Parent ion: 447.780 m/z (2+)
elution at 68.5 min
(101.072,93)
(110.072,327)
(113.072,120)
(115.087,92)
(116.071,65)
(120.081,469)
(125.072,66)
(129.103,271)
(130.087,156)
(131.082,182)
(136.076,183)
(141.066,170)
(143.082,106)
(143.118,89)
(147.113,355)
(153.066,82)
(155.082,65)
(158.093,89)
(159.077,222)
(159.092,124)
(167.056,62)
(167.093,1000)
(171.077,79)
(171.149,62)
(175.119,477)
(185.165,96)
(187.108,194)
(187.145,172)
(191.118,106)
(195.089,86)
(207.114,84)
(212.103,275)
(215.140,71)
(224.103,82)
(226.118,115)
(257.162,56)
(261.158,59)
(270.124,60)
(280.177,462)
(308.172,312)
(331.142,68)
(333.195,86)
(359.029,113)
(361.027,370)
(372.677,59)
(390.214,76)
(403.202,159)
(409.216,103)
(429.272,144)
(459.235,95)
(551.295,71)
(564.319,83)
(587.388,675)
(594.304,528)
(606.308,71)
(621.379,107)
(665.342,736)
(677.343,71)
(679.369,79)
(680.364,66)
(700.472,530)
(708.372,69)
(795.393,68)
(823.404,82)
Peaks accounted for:
y1+	175.12
y5+	587.39
y6+	700.47
b2+	308.17
b3+	409.22
b5+	621.38
y1-NH3+	158.09
y2-NH3+	257.16
a1+	167.09
a2+	280.18
Imm-H	110.07
Assignment: H[Carbamidomethyl]ITLVVR (very likely)
Mods: carbamidomethylation on H1
Elemental formula: C40H71N13O10
Explained intensity: 35%
Cleavages seen: 5 of 6
Observed mass: 893.545 Da
Order not fixed by the main ion series: L4-V5

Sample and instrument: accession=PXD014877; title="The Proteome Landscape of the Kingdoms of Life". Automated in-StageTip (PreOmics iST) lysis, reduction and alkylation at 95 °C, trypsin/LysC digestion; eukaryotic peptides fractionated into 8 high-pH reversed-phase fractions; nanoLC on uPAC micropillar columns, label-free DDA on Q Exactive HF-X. The digesting enzyme was trypsin. Tandem mass spectra were obtained by HCD.